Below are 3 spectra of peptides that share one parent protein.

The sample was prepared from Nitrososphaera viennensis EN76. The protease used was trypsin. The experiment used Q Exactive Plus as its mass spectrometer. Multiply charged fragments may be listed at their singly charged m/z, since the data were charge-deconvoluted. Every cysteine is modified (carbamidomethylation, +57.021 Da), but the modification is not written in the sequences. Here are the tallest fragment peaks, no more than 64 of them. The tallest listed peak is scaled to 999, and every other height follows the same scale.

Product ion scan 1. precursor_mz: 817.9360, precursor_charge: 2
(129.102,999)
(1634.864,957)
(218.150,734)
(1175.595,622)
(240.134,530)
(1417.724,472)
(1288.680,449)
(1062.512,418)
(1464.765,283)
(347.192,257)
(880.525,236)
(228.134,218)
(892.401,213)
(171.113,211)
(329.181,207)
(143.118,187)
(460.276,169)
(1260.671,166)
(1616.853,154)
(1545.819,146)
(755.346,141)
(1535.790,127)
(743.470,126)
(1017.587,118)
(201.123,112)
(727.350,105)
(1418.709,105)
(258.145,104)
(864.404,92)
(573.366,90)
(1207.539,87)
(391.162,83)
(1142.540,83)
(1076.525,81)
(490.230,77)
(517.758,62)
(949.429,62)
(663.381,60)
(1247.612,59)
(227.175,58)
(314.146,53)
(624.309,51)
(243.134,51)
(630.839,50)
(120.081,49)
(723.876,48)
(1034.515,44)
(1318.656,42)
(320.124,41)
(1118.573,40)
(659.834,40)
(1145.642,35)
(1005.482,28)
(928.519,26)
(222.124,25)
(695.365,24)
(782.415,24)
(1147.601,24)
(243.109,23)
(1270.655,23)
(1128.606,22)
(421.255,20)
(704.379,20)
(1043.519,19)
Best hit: VAGFDQHHGLLLEKA
Certainty: high
Ions assigned: immonium F 120.081; a2 143.118; b2 171.113; y2-NH3 201.123; y2 218.150; int LL 227.175; b3 228.134; int EK-H2O 240.134; int LE 243.134; int EK 258.145; int GFD 320.124; y3-H2O 329.181; y3 347.192; int FDQ 391.162; int HGLL 421.255; y4 460.276; b5 490.230; y5 573.366; y11 2+ 630.839; y12-H2O 2+ 695.365; y12 2+ 704.379; y13-H2O 2+ 723.876; a7 727.350; y7 743.470; b7 755.346; y8 880.525; b8 892.401; b9 949.429; y9 1017.587; a10 1034.515; b10 1062.512; y10-NH3 1128.606; y10 1145.642; a11 1147.601; b11 1175.595; y11 1260.671; b12 1288.680; b13 1417.724; y13 1464.765; y14 1535.790; b14 1545.819; precursor 1634.864

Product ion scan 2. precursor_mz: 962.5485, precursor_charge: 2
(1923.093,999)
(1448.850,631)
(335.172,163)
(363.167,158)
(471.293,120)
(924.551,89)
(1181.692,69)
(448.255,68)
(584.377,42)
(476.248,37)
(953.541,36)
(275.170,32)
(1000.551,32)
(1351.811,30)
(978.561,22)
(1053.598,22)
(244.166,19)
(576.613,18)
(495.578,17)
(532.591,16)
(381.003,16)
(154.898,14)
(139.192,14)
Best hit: ASGFLPGIKEPKDLPVGAK
Certainty: high
Ions assigned: y3 275.170; a4 335.172; b4 363.167; a5 448.255; y5 471.293; b5 476.248; y6 584.377; y9 924.551; precursor-H2O 2+ 953.541; b10 1000.551; y10 1053.598; y11 1181.692; y14 1448.850

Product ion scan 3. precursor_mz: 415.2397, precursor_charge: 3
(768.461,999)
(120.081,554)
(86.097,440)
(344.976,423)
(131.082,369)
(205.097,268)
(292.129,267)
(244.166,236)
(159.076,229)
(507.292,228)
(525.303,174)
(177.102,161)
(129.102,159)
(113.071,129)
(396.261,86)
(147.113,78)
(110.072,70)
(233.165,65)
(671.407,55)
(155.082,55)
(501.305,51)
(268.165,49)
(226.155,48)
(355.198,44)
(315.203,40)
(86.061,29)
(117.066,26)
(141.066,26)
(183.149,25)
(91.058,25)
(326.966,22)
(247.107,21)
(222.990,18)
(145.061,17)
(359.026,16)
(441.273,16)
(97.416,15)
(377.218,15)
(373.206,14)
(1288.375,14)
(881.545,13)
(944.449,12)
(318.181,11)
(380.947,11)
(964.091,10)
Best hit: ASGFLPGIKEPK
Certainty: high
Ions assigned: immonium L/I 86.097; int SG-CO 117.066; immonium F 120.081; y1-H2O 129.102; a2 131.082; b2-H2O 141.066; int SG 145.061; y1 147.113; int PG 155.082; b2 159.076; int GF-CO 177.102; int GF 205.097; y2-H2O 226.155; y2 244.166; int LPG 268.165; int SGF 292.129; int GFL 318.181; y3-H2O 355.198; y3 373.206; int PGIK 396.261; y8 2+ 441.273; y4 501.305; int PGIKE 525.303; y6 671.407; y7 768.461; y8 881.545

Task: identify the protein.
Putative nucleic-acid-binding protein (NVIE_020320, A0A060HI82).

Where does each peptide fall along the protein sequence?
ASGFLPGIKEPK (94-105), ASGFLPGIKEPKDLPVGAK (94-112), VAGFDQHHGLLLEKA (115-129).

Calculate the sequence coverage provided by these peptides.
The sequence coverage is 34 of 129 residues, equal to 26%.